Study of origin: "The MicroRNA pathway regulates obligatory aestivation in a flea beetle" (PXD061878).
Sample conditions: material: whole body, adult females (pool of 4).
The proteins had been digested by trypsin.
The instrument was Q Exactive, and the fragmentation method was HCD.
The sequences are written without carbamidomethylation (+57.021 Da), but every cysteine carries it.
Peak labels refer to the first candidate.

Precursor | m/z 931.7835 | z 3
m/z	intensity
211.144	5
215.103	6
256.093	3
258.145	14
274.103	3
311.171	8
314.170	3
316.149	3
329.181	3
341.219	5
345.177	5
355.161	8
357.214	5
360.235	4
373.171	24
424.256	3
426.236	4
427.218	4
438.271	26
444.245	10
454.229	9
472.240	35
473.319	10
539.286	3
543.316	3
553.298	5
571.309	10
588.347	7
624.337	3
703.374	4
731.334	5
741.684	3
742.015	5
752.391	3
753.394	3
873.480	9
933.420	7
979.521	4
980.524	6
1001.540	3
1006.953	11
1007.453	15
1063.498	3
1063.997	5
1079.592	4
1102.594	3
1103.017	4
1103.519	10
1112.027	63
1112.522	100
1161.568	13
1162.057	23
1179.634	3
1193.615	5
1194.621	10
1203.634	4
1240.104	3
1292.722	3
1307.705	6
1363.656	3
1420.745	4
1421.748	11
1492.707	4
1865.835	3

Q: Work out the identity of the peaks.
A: 360.235 (y3); 473.319 (y4); 588.347 (y5); 703.374 (y6); 873.480 (y8); 1001.540 (y9); 1102.594 (y10); 1203.634 (y11); 1363.656 (y12); 1492.707 (y13); 1865.835 (y17); 933.420 (y17^2); 1006.953 (y18^2); 1063.498 (y19^2); 1112.027 (y20^2); 215.103 (b2); 316.149 (b3); 373.171 (b4); 472.240 (b5); 571.309 (b6); 1103.017 (y20-H2O^2); 1103.519 (y20-NH3^2); 355.161 (b4-H2O); 454.229 (b5-H2O); 553.298 (b6-H2O); 345.177 (a4); 444.245 (a5); 543.316 (a6); 211.144 (internal PL); 256.093 (internal DTG-H2O); 258.145 (internal TGV); 274.103 (internal DTG); 357.214 (internal TGVV); 1007.453 (y18^2 iso1); 1063.997 (y19^2 iso1); 1112.522 (y20^2 iso1)

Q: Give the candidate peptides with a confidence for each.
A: VDTGVVPLFGSNDECTTQGLDDLGKR
Reliability: almost certain
Likely co-fragmented peptide: AGLSINLDVNIQGEPPPK (2+), giving 329.181 (b4); 341.219 (y3); 438.271 (y4); 624.337 (y6); 752.391 (y7); 979.521 (y9); 1193.615 (y11); 1420.745 (y13)